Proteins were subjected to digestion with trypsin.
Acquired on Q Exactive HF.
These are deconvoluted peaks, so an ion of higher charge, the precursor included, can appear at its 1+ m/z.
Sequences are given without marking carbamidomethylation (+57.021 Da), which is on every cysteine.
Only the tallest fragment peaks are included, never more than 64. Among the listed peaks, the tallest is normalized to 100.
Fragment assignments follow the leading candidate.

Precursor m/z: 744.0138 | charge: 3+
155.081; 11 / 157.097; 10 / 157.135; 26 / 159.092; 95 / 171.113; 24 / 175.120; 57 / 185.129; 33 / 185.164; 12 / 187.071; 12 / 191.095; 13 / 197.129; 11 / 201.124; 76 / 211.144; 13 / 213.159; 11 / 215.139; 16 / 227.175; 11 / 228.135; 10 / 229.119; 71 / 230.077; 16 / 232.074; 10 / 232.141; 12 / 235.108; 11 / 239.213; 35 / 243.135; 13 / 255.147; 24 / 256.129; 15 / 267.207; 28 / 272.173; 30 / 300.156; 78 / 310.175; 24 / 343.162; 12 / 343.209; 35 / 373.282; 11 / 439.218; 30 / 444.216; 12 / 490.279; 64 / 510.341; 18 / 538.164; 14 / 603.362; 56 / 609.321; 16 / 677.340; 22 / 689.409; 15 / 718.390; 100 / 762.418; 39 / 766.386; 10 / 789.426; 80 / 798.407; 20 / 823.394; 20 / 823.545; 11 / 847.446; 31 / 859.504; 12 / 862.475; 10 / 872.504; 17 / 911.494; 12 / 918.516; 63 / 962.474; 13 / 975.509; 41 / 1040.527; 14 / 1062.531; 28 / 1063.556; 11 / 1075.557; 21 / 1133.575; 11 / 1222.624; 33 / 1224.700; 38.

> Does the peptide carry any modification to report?
Modifications to report: none.

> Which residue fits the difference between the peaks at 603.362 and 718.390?
gap=115.028; residue=aspartate (D); residue mass=115.027

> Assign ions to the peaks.
718.390 (y6), 159.092 (immonium W), 789.426 (y7), 300.156 (b3), 201.124 (a2), 229.119 (b2), 490.279 (y4), 175.120 (y1), 603.362 (y5), 975.509 (y8), 343.209 (y3), 185.129 (int. IA), 272.173 (y2), 1062.531 (y9), 157.135 (int. IA-CO), 255.147 (y2-NH3), 538.164 (int. CFDD), 187.071 (int. AD), 235.108 (int. FS), 232.074 (int. AC)

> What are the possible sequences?
DIALACFDDFSWADLFAPR
Posterior probability: 99%